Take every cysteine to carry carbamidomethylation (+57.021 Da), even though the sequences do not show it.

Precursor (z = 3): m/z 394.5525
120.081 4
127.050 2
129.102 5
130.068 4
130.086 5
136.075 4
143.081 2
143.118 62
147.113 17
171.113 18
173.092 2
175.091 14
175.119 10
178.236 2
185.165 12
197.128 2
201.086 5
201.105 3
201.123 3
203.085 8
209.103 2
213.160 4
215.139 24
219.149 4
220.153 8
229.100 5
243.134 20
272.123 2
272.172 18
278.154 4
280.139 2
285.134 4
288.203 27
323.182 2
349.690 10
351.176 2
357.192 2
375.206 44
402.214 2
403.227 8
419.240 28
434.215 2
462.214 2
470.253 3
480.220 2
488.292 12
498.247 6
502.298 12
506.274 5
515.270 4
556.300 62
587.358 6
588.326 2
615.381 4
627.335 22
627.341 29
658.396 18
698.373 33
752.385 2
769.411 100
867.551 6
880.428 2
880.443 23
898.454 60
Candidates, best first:
* AVIEAAAHFPR, near certain
Modified residues: none | Formula: C54H84N16O14 | Precursor error: +0.3 ppm | Bonds covered: 9 of 10 | Precursor neutral mass: 1180.636 Da | Stretches of unproven order: A1-V2
Fragment annotation: Imm-F at 120.081 | internal AA at 143.081 | a2 at 143.118 | b2 at 171.113 | internal EA-CO at 173.092 | y1 at 175.119 | internal VI-CO at 185.165 | internal EA at 201.086 | internal AH at 209.103 | internal VI at 213.160 | internal IE-CO at 215.139 | internal IE at 243.134 | internal EAA at 272.123 | y2 at 272.172 | internal AAH at 280.139 | internal HF at 285.134 | y6 2+ at 349.690 | internal AAAH at 351.176 | y3-NH3 at 402.214 | y3 at 419.240 | y9 2+ at 506.274 | y4 at 556.300 | y5 at 627.335 | y6 at 698.373 | y7-NH3 at 752.385 | y7 at 769.411 | y8-H2O at 880.443 | y8 at 898.454

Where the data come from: Species listed for the study: Spodoptera frugiperda and Trichoplusia ni. Experimental condition: strain: High Five; material: cells; extract: tryptic peptides, high pH reversed-phase prefractionated; method: MaxQuant Andromeda peak list, HCD FTMS. Digested with trypsin. Multiply charged fragments may be listed at their singly charged m/z, since the data were charge-deconvoluted.